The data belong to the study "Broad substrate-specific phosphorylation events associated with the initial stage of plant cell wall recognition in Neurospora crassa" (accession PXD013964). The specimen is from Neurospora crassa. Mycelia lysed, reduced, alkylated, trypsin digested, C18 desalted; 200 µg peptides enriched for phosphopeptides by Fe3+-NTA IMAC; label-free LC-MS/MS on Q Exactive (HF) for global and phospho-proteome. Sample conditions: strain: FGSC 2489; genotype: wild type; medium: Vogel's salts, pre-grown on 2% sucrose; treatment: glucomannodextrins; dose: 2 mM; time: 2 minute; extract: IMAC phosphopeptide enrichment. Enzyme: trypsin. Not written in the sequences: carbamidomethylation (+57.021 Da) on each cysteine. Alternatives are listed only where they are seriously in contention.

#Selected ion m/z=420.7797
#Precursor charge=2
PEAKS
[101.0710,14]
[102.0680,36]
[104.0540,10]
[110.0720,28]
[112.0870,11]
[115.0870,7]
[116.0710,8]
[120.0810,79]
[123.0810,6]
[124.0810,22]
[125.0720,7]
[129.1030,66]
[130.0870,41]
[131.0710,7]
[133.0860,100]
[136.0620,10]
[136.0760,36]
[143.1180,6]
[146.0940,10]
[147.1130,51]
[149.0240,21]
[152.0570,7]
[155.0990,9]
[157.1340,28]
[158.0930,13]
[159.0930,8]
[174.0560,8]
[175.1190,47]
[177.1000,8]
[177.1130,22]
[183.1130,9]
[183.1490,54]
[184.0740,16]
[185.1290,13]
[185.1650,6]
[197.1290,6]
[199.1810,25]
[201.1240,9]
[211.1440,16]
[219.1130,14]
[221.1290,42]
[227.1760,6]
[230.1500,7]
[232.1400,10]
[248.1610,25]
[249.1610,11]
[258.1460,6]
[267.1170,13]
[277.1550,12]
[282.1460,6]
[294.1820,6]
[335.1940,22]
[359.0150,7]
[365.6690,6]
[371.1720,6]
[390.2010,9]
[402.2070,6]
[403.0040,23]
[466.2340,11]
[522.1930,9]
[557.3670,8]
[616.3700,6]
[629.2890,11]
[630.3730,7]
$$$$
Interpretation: AIVPTLVK
Probability correct: 90%
Elemental formula: C40H73N9O10
Calculated mass: 839.5480 Da
Precursor mass error: -3.8 ppm
Intensity explained: 18%
Bonds covered: 3 of 7
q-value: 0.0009
Protein: U3 small nucleolar RNA-associated protein 25 (utp25, Q9P749)
Organism: Neurospora crassa
Residues the ladder does not order: A1-I2, P4-V7
Assigned peaks:
y1-H2O: 129.1030
y1-NH3: 130.0870
y1: 147.1130
a2: 157.1340
b2: 185.1290
y5: 557.3670